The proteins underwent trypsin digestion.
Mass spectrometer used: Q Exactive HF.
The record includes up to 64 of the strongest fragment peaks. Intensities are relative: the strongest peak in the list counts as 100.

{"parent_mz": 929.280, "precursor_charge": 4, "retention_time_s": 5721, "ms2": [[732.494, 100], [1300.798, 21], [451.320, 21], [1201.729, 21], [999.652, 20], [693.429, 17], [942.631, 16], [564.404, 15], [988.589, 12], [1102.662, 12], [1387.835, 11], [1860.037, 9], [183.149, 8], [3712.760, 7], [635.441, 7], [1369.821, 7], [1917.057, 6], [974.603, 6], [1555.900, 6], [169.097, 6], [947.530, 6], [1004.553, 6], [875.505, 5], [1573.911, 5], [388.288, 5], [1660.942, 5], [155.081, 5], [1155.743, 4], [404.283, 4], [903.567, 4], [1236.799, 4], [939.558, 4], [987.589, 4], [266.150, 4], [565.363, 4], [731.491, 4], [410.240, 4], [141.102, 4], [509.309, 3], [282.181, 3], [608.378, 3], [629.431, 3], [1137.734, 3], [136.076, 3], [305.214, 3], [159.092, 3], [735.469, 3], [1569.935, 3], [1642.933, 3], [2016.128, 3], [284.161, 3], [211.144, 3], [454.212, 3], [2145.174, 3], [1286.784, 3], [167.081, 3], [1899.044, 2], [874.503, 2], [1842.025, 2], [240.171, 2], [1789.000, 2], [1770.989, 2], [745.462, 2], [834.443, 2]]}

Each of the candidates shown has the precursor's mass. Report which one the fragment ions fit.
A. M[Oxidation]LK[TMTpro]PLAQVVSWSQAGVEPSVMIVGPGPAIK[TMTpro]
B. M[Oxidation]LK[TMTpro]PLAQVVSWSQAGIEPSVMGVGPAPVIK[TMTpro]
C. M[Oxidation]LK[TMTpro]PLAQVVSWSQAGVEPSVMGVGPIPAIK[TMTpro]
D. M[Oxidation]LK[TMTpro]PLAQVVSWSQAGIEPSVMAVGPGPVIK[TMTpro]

C, which is M[Oxidation]LK[TMTpro]PLAQVVSWSQAGVEPSVMGVGPIPAIK[TMTpro]. Matched ions (b and y): 21 for A, 15 for B, 23 for C and 15 for D.

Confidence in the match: 98%
Interpreted peaks: 141.102 internal PA-CO, 155.081 internal GP, 159.092 imm(W), 169.097 internal PA, 183.149 internal PL-CO, 211.144 internal PL, 266.150 internal PSV-H2O, 282.181 internal PLA, 284.161 internal PSV, 305.214 cleaved tag, 410.240 internal PLAQ, 451.320 y1, 509.309 internal PLAQV, 564.404 y2, 608.378 internal PLAQVV, 629.431 b3-CH4SO, 635.441 y3, 693.429 b3, 732.494 y4, 903.567 b5, 942.631 y6, 974.603 b6, 999.652 y7, 1102.662 b7, 1137.734 b8-CH4SO, 1155.743 y9, 1201.729 b8, 1236.799 b9-CH4SO, 1286.784 y10, 1300.798 b9, 1369.821 b10-H2O, 1387.835 b10, 1555.900 b11-H2O, 1569.935 y13, 1573.911 b11, 1642.933 b12-H2O, 1660.942 b12, 1770.989 b13-H2O, 1789.000 b13, 1842.025 b14-H2O, 1860.037 b14, 1899.044 b15-H2O, 1917.057 b15, 2016.128 b16, 2145.174 b17